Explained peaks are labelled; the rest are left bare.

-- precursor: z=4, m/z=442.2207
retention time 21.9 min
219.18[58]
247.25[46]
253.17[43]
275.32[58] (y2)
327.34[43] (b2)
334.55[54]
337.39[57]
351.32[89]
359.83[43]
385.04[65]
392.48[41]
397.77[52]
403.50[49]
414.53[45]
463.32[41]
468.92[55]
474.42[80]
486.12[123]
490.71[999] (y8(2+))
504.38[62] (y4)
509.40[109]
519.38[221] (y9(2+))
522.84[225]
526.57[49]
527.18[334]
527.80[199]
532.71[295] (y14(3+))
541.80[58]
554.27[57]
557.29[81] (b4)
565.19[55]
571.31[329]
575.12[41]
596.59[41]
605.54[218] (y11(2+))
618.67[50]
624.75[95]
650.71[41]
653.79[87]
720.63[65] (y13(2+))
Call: [Carbamidomethyl]-LRTEGDGVYTLNDKK [moderate]; alternatively LRTE[Carbamidomethyl]GDGVYTLNDKK [very weak]
The doubt is over which residue is modified.

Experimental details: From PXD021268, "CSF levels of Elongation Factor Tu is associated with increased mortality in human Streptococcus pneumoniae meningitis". organism=Homo sapiens. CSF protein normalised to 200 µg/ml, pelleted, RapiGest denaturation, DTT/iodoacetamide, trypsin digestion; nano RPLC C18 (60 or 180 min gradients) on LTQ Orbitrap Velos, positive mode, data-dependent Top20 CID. Proteins were digested with trypsin. The fragments were produced by CID. The fragment scans are low resolution (about ±0.5 m/z).